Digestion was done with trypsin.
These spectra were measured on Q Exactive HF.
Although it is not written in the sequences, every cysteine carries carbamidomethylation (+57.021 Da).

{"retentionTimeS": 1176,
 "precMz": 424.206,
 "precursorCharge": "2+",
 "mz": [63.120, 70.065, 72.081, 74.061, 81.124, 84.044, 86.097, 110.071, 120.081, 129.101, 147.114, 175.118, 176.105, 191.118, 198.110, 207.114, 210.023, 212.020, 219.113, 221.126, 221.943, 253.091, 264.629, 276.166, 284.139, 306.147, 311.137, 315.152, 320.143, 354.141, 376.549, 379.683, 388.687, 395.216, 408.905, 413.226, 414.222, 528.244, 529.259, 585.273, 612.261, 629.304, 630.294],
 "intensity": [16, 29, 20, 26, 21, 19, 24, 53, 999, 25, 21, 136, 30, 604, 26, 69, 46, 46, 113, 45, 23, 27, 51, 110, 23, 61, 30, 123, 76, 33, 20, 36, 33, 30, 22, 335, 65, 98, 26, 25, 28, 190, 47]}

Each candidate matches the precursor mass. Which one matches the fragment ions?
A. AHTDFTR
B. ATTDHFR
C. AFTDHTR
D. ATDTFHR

C

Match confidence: 99%
Fragment assignments:
- y1, 175.118
- y2, 276.166
- y3, 413.226
- y4^2, 264.629
- y5, 629.304
- y5^2, 315.152
- y6^2, 388.687
- b2, 219.113
- y3-18, 395.216
- y5-18^2, 306.147
- y6-18^2, 379.683
- a2, 191.118
- DH internal, 253.091
- TDH internal, 354.141
- imm. T, 74.061
- imm. H, 110.071
- imm. F, 120.081